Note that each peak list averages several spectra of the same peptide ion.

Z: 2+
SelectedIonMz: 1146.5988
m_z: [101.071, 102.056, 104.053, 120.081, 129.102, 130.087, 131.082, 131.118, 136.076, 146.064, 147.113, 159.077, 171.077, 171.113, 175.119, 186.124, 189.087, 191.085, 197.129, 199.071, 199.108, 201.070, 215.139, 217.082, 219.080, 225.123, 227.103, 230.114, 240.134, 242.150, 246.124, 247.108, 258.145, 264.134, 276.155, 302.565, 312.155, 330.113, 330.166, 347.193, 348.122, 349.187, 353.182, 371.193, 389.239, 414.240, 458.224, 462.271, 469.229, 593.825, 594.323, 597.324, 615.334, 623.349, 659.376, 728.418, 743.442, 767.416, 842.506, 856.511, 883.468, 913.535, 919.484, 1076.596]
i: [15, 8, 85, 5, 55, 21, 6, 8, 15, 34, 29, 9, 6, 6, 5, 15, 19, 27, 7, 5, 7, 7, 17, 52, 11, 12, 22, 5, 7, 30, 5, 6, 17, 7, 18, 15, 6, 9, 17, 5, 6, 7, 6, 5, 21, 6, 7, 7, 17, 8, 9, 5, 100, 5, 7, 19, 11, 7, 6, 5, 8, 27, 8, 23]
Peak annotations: 147.113 y1 | 276.155 y2 | 389.239 y3 | 615.334 y5 | 728.418 y6 | 856.511 y7 | 913.535 y8 | 1076.596 y9 | 659.376 y11²⁺ | 767.416 y13²⁺ | 130.087 y1-NH3 | 258.145 y2-H2O | 597.324 y5-H2O | 593.825 y10-H2O²⁺ | 129.102 a2 | 186.124 int. GK | 189.087 int. SE-CO | 199.071 int. SE-H2O | 199.108 int. PE-CO | 217.082 int. SE | 227.103 int. PE | 242.150 int. LQ | 312.155 int. SEL-H2O | 330.166 int. SEL | 349.187 int. YGK | 353.182 int. ELQ-H2O | 371.193 int. ELQ | 458.224 int. SELQ | 462.271 int. YGKI | 469.229 int. PELE | 101.071 imm Q | 102.056 imm E | 104.053 imm M | 136.076 imm Y | 594.323 y10-H2O²⁺ M+1
Best hit: VGDLARM[+15.9949]SELQYGKIPELEK (99%)
Modifications: oxidation on M7
Formula: C100H166N26O33S
Calculated monoisotopic mass: 2291.1831 Da
Species: Escherichia coli

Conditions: Organism of origin: Escherichia coli. Fragmentation was done with HCD.